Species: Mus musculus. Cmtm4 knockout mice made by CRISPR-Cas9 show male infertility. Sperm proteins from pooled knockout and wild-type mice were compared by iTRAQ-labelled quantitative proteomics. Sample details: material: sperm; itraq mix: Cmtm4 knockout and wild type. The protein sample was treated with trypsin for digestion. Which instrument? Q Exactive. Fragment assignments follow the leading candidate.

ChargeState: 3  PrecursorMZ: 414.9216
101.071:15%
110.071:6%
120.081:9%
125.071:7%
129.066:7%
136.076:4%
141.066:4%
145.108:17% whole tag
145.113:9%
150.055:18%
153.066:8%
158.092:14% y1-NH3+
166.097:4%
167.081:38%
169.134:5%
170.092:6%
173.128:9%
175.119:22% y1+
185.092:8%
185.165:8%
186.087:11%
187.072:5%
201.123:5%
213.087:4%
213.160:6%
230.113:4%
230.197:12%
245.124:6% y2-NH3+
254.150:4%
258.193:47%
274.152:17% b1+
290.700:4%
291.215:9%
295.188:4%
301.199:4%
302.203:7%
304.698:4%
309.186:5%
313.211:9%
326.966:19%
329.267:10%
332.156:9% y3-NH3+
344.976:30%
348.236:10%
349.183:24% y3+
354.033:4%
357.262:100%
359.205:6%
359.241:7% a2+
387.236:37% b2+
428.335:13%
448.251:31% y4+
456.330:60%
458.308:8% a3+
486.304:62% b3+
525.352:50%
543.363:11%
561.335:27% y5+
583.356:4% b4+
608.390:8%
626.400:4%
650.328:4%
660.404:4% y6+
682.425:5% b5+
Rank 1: [iTRAQ4plex]-EIVPVLVSSR
Confidence: 99%
Also possible: n/a
Formula: C53[13C]3H99N14[15N]O16; Theoretical neutral mass: 1241.7465 Da; Error: -2.9 ppm; Order not fixed by the main ion series: none